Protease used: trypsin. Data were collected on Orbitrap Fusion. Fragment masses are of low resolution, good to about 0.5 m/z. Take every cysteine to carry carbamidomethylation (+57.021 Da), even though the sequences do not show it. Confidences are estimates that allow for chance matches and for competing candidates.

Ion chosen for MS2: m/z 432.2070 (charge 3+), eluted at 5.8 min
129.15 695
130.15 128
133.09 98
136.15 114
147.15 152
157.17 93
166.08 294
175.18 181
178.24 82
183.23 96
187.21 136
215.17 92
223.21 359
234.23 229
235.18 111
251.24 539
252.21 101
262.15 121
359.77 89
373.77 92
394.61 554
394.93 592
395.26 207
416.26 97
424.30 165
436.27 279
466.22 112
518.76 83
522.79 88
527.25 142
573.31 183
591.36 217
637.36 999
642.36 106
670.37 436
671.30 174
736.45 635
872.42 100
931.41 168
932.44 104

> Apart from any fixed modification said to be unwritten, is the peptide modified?
No reportable modification.

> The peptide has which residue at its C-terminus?
K, lysine.

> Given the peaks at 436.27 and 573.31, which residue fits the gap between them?
Observed difference: 137.04. Matching residue: histidine (H). Residue mass: 137.06.

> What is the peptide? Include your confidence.
* IHITCPHCEK [confident, 99%]

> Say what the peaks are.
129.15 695 y1-H2O+
130.15 128 ?
133.09 98 ?
136.15 114 ?
147.15 152 y1+
157.17 93 ?
166.08 294 ?
175.18 181 ?
178.24 82 ?
183.23 96 ?
187.21 136 ?
215.17 92 ?
223.21 359 a2+
234.23 229 ?
235.18 111 ?
251.24 539 b2+
252.21 101 ?
262.15 121 ?
359.77 89 ?
373.77 92 ?
394.61 554 ?
394.93 592 y9+++
395.26 207 ?
416.26 97 ?
424.30 165 ?
436.27 279 y3+
466.22 112 y7++
518.76 83 ?
522.79 88 y8++
527.25 142 ?
573.31 183 y4+
591.36 217 y9++
637.36 999 ?
642.36 106 ?
670.37 436 y5+
671.30 174 y5+ iso1
736.45 635 ?
872.42 100 ?
931.41 168 y7+
932.44 104 y7+ iso1

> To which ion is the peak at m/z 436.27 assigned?
The signal at m/z 436.27 is annotated y3+: the last 3 residues (CEK), charge 1+.

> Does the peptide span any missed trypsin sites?
Zero missed sites.

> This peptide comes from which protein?
Uncharacterized protein (Nmar_0494, A9A1A4), residues 9 to 18.